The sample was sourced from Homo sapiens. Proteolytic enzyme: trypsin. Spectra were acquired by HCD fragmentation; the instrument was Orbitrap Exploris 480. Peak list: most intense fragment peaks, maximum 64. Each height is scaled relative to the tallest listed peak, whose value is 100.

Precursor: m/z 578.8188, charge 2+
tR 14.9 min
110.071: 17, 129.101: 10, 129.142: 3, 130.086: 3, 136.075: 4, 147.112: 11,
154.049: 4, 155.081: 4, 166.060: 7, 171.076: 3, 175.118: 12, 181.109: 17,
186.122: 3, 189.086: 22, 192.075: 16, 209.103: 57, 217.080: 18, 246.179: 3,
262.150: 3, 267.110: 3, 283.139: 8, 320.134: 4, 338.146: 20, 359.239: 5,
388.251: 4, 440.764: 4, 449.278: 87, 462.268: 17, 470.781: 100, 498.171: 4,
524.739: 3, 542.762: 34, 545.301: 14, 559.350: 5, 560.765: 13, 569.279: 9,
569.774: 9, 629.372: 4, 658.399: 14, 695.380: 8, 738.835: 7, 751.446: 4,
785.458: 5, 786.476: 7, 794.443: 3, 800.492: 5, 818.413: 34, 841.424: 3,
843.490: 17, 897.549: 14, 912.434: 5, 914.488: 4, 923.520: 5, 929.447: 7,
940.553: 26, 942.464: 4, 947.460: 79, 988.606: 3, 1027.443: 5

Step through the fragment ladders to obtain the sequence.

The precursor has m/z 578.8188 and charge 2+, which gives a neutral mass of 1155.623 Da.

We read the y series from the C-terminus, starting from water plus a proton (19.018):
y1 147.112: +128.094 = K
y2 246.179: +99.067 = V
y4 388.251: +142.072 = a mass that would fit A + A
y5 559.350: +171.099 = K(+43.01)
y7 786.476: +227.126 = a gap that could be A + R, or L/I + N, or Q + V
y8 843.490: +57.014 = G
y9 940.553: +97.063 = P
Last y -> MH+ (whole peptide): 216.08 = a gap that could be D + T, or E + S

These steps get as far as <gap 216.08>PG<gap 227.126>K(carb)<gap 142.072>VK, leaving the gaps open.

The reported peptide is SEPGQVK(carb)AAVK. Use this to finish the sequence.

SE weighs 216.075, for the gap of 216.08.
QV weighs 227.127, for the gap of 227.126.
AA weighs 142.074, for the gap of 142.072.
The whole peptide comes to 1155.625 Da, against 1155.623 measured.

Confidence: 90%
Fragment ions: 147.112 (y1); 246.179 (y2); 388.251 (y4); 559.350 (y5); 786.476 (y7); 843.490 (y8); 940.553 (y9); 470.781 (y9++); 217.080 (b2); 129.101 (y1-H2O); 130.086 (y1-NH3); 923.520 (y9-NH3); 462.268 (y9-NH3++); 189.086 (a2); 283.139 (int. PGQ)